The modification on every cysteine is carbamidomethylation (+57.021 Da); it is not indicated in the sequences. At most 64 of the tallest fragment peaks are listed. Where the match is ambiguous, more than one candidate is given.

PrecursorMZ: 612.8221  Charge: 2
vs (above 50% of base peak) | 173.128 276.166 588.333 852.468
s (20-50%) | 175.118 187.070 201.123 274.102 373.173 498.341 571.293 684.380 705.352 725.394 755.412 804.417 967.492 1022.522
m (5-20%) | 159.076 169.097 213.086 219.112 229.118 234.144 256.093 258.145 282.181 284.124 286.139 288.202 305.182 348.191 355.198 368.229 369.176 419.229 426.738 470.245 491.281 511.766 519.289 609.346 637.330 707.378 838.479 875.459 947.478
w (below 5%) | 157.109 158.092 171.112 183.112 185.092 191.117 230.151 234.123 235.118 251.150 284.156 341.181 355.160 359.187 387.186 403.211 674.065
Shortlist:
  SGIDPALTGTHR [almost certain]
Modified residues: none | Calculated mass: 1223.6258 Da | Share of listed intensity explained: 33% | Bond coverage: 7 of 11 | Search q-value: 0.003 | Specificity: one end was not made by the enzyme
Identified fragments: 157.109 -> y1-H2O+; 158.092 -> y1-NH3+; 175.118 -> y1+; 230.151 -> a3+; 258.145 -> b3+; 282.181 -> internal PAL; 284.124 -> internal DPA; 286.139 -> internal GID; 355.160 -> b4-H2O+; 373.173 -> b4+; 426.738 -> y8++; 470.245 -> y4+; 571.293 -> y5+; 684.380 -> y6+; 755.412 -> y7+; 852.468 -> y8+; 967.492 -> y9+

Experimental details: The sample is from Nitrospira marina Nb-295. Conditions of this sample: strain: Nb-295; material: cells. Protein digestion was performed with trypsin. Spectra were acquired on Q Exactive.